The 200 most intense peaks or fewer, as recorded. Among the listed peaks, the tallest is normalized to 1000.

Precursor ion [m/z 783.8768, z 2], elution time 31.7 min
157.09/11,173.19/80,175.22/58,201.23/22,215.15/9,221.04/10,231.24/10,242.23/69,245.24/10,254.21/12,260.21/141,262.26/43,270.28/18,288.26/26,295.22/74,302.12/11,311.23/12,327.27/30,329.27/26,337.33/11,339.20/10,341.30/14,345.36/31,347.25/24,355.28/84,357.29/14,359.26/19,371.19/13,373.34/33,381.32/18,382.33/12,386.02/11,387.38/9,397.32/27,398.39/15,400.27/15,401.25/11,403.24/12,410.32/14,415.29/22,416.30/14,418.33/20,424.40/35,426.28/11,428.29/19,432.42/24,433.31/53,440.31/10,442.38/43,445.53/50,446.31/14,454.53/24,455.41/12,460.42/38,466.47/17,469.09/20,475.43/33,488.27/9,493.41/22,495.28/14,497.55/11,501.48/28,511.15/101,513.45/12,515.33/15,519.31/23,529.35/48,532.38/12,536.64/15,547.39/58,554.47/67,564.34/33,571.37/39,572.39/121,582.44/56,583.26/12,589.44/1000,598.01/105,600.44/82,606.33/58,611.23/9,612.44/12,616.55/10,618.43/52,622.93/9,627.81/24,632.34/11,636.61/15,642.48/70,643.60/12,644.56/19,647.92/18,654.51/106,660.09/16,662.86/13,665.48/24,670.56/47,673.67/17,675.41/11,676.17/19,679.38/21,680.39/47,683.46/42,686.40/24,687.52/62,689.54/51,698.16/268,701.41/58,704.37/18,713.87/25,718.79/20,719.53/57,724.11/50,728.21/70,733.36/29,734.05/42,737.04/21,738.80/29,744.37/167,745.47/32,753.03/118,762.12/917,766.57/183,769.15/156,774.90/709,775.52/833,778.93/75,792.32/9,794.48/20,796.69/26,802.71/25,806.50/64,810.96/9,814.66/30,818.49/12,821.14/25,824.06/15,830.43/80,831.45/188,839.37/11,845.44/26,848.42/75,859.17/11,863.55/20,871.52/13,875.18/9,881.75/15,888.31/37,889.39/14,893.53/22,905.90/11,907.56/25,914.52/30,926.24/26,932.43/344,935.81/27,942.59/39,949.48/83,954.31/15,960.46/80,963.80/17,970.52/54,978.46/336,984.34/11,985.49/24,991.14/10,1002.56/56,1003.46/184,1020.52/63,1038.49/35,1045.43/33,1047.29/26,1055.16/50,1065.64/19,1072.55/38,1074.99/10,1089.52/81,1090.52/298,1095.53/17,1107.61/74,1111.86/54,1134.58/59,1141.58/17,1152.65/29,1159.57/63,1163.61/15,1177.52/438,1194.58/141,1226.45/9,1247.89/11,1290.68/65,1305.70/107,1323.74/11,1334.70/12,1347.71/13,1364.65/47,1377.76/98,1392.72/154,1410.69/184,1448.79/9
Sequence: TASLSSATSGDGNRSR - high
Mods: none
Calculated mass: 1565.7394 Da
Precursor mass error: -0.2 ppm
Matched intensity: 47%
Bonds covered: 12 of 15
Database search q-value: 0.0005
Protein match: Protein NDRG2 (NDRG2, A0A6J0UQN3)
Location: 345-360
Species: Pogona vitticeps
Precursor neutral mass: 1565.739 Da
Residues whose order the peaks leave open: T1-A2, G10-D11, G12-N13
Fragment ions: b2 173.19; y1 175.22; b3-H2O 242.23; b3 260.21; y2 262.26; a4 345.36; b4-H2O 355.28; b4 373.34; y3 418.33; b5-H2O 442.38; b5 460.42; y10++ 511.15; a6 519.31; b6-H2O 529.35; b6 547.39; y5-H2O 571.37; y5-NH3 572.39; y5 589.44; y12++ 598.01; b7-H2O 600.44; b7 618.43; y13++ 654.51; y6-H2O 686.40; y14++ 698.16; b8-H2O 701.41; b8 719.53; y7-NH3 744.37; y7-NH3 iso1 745.47; precursor-H2O++ 774.90; b9 806.50; y8-H2O 830.43; y8-NH3 831.45; b10-H2O 845.44; y8 848.42; y9 949.48; b11-H2O 960.46; b11 978.46; y10-H2O 1002.56; y10-NH3 1003.46; y10 1020.52; y11-H2O 1089.52; y11-NH3 1090.52; y11 1107.61; y12 1194.58; y13-NH3 1290.68; b14 1305.70; y14-NH3 1377.76; b15 1392.72

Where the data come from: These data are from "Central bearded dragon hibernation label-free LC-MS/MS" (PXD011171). The specimen is from Pogona vitticeps. Tissue homogenized in RIPA buffer with protease inhibitors, trypsin digestion, nanoLC C18 60 min gradient, Orbitrap Fusion Lumos positive DDA, HCD with ion-trap MS2, label-free quantification, Mascot search. Protein digestion was performed with trypsin. Acquisition instrument: Orbitrap Fusion Lumos. Fragment tolerance: 0.5 m/z.